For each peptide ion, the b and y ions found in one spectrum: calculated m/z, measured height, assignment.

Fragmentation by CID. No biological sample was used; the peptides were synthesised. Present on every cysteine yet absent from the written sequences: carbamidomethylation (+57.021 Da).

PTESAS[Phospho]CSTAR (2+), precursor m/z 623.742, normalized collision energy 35
328.1503 1 (b3)
415.1823 1 (b4)
575.2158 100 (y10^2)
594.2664 2 (y5)
761.2648 2 (y6)
919.3339 3 (y8)
1048.3765 1 (y9)

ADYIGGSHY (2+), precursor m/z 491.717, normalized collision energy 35
182.0812 6 (y1)
187.0713 4 (b2)
319.1401 1 (y2)
350.1347 22 (b3)
398.6848 18 (y7^2)
401.1799 3 (b8^2)
406.1721 2 (y3)
456.1983 1 (y8^2)
463.1936 46 (y4)
520.2150 100 (y5)
577.2617 1 (b6)
633.2991 21 (y6)
796.3624 13 (y7)
801.3526 8 (b8)

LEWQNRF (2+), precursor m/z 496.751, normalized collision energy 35
166.0863 10 (y1)
243.1339 10 (b2)
322.1874 30 (y2)
375.6877 100 (y5^2)
414.2116 70 (b6^2)
750.3682 70 (y5)
827.4158 20 (b6)

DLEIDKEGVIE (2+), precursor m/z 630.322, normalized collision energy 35
229.1183 12 (b2)
261.1445 28 (y2)
358.1609 26 (b3)
417.2344 3 (y4)
471.2449 17 (b4)
500.2533 14 (b9^2)
516.2664 11 (y9^2)
546.2770 6 (y5)
556.7953 39 (b10^2)
572.8084 3 (y10^2)
586.2719 9 (b5)
674.3719 11 (y6)
714.3668 4 (b6)
789.3989 48 (y7)
843.4094 6 (b7)
900.4309 4 (b8)
902.4829 44 (y8)
999.4993 100 (b9)
1031.5255 18 (y9)
1112.5834 34 (b10)

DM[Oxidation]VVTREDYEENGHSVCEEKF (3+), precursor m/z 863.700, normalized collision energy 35
263.0696 2 (b2)
294.1812 4 (y2)
362.1380 4 (b3)
423.2238 6 (y3)
518.2318 4 (y8^2)
546.7426 4 (y9^2)
552.2664 2 (y4)
603.7640 9 (y10^2)
668.2853 4 (y11^2)
712.2971 13 (y5)
718.3552 2 (b6)
732.8066 4 (y12^2)
749.3118 4 (b12^2)
777.8224 2 (b13^2)
811.3655 7 (y6)
814.3383 33 (y13^2)
846.3519 26 (b14^2)
847.3978 7 (b7)
889.8679 13 (b15^2)
898.3975 28 (y7)
939.4022 9 (b16^2)
962.4247 17 (b8)
1019.4175 13 (b17^2)
1035.4564 4 (y8)
1064.9475 7 (y17^2)
1083.9387 44 (b18^2)
1092.4779 7 (y9)
1114.4817 9 (y18^2)
1125.4882 6 (b9)
1148.4601 100 (b19^2)
1164.0159 9 (y19^2)
1206.5208 6 (y10)
1212.5076 9 (b20^2)
1254.5306 7 (b10)
1335.5634 2 (y11)
1383.5732 6 (b11)
1497.6162 2 (b12)
1554.6377 2 (b13)

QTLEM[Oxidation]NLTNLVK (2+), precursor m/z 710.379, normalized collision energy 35
246.1812 20 (y2)
359.2653 20 (y3)
473.3082 50 (y4)
474.7628 10 (y8^2)
539.2841 20 (y9^2)
574.3559 100 (y5)
595.8261 40 (y10^2)
687.4399 30 (y6)
801.4828 70 (y7)
948.5182 80 (y8)
1077.5609 40 (y9)
1190.6449 30 (y10)
1273.6456 20 (b11)